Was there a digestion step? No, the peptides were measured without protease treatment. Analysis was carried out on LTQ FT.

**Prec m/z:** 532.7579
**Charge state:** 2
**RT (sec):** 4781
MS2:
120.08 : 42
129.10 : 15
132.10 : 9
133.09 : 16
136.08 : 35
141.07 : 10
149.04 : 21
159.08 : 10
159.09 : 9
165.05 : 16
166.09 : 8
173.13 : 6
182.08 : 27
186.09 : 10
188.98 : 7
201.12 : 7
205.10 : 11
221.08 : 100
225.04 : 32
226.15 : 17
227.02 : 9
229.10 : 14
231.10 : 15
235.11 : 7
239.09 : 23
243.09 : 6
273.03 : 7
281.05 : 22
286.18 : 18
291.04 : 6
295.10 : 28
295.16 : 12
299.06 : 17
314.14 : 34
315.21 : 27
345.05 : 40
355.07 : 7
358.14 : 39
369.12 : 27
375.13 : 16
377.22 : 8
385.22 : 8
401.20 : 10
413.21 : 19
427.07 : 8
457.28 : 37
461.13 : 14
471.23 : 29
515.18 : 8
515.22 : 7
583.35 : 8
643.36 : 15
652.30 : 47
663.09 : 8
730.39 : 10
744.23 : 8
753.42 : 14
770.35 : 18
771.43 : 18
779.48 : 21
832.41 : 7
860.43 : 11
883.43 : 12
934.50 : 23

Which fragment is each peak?
136.08 imm. Y, 182.08 y1, 186.09 b2, 295.16 y2, 314.14 b3, 385.22 a4, 413.21 b4, 652.30 y5, 770.35 b7, 883.43 b8

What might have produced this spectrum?
- GQQVPMELY: 99%

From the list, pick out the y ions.
y1, y2 and y5.

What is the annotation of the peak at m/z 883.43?
What appears at m/z 883.43 is b8, namely the first 8 residues (GQQVPMEL), charge 1+.

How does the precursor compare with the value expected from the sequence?
Taking 532.7577 as the calculated m/z, the error equals +0.4 ppm.